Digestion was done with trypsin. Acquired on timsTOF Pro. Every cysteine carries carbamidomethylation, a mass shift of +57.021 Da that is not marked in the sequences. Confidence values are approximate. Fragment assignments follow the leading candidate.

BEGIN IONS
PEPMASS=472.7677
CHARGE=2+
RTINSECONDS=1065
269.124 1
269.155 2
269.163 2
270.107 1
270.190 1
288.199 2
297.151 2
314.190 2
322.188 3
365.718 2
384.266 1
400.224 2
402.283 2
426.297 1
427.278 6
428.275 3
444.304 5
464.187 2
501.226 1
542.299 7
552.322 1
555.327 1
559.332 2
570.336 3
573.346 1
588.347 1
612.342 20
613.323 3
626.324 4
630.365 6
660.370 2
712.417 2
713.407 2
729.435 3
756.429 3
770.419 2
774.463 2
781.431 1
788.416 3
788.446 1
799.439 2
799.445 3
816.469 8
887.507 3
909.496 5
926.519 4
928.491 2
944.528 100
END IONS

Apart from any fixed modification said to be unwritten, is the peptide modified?
None.

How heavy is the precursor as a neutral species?
(m/z − 1.00728) × 2 = 943.521 Da.

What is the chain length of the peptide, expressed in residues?
Number of residues: 9.

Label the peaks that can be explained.
y2-NH3 314.190; y7-NH3^2 400.224; y3-NH3 427.278; y3 444.304; b6 501.226; y4-NH3 542.299; y4 559.332; y5 630.365; y6-NH3 712.417; y6 729.435; b8 770.419; y7-NH3 799.439; y7 816.469; y8 887.507; precursor 944.528

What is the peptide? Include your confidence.
GASVADLRR
Probability: 0.99